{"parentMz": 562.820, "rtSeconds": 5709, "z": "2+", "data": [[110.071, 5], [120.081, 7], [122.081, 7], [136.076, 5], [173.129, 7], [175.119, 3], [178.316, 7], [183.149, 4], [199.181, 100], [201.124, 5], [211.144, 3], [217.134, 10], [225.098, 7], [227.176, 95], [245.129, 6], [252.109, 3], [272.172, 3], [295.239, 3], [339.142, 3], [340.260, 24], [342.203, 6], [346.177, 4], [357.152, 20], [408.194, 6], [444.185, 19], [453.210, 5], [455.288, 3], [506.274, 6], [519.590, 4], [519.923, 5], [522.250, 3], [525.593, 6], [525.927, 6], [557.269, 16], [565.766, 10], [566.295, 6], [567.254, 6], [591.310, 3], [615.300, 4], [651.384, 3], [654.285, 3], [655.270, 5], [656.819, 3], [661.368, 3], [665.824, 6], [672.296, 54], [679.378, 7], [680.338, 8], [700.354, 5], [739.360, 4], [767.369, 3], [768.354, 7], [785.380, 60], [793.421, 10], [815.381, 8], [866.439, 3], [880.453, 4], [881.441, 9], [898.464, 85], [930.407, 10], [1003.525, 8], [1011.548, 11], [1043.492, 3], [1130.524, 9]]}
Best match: LLLLDLSHNS - confident
PTMs: none
Elemental formula: C50H85N13O16
Bonds covered: 7 of 9
Protein: Vasorin (VASN, Q6EMK4)
Precursor neutral mass: 1123.625 Da
Termini: one end was not made by the enzyme
Residues the ladder does not order: H8-S10
Marked peaks: [(110.071, "immonium H"), (173.129, "int(LS-CO)"), (199.181, "a2"), (201.124, "int(LS)"), (225.098, "int(SH)"), (227.176, "b2"), (252.109, "int(HN)"), (339.142, "y3-H2O"), (340.260, "b3"), (342.203, "int(LLD)"), (357.152, "y3"), (444.185, "y4"), (453.210, "int(DLSH)"), (455.288, "int(LLLD)"), (506.274, "y9^2+"), (557.269, "y5"), (654.285, "y6-H2O"), (655.270, "y6-NH3"), (672.296, "y6"), (767.369, "y7-H2O"), (768.354, "y7-NH3"), (785.380, "y7"), (880.453, "y8-H2O"), (881.441, "y8-NH3"), (898.464, "y8"), (1011.548, "y9")]

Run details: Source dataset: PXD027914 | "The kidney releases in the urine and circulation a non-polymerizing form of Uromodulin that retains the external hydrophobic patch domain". In terms of species, the sample is from Homo sapiens. Digest: trypsin. Fragmented by HCD.